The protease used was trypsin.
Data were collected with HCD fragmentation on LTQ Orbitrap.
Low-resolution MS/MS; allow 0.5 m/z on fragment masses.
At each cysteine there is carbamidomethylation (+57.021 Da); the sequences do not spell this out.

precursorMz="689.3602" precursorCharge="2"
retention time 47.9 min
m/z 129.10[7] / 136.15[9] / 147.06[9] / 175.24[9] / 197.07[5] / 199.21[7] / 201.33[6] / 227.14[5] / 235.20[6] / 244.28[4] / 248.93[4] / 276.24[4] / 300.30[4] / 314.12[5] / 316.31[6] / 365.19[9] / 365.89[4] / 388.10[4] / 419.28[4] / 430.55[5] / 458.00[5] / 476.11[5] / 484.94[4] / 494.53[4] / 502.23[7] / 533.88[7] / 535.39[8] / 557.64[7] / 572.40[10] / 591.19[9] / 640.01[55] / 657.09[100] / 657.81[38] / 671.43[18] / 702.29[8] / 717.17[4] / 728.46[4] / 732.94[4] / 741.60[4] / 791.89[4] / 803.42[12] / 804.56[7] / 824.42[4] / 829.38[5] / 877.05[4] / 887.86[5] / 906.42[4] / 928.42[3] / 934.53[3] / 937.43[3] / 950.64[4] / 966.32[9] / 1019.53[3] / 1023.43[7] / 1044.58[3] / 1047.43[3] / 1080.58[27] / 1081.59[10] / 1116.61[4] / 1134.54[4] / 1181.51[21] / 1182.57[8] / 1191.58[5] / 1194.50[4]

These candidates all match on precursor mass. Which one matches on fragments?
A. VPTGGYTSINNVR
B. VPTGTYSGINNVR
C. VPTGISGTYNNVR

It's A: VPTGGYTSINNVR. Matched b and y ions: 12 for A, 9 for B and 9 for C.

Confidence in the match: 0.99
Fragment matches: 136.15 -> imm Y; 175.24 -> y1; 197.07 -> b2; 388.10 -> y3; 502.23 -> y4; 591.19 -> y11^2+; 640.01 -> y12^2+; 702.29 -> y6; 803.42 -> y7; 804.56 -> y7 iso1; 966.32 -> y8; 1023.43 -> y9; 1080.58 -> y10; 1081.59 -> y10 iso1; 1181.51 -> y11; 1182.57 -> y11 iso1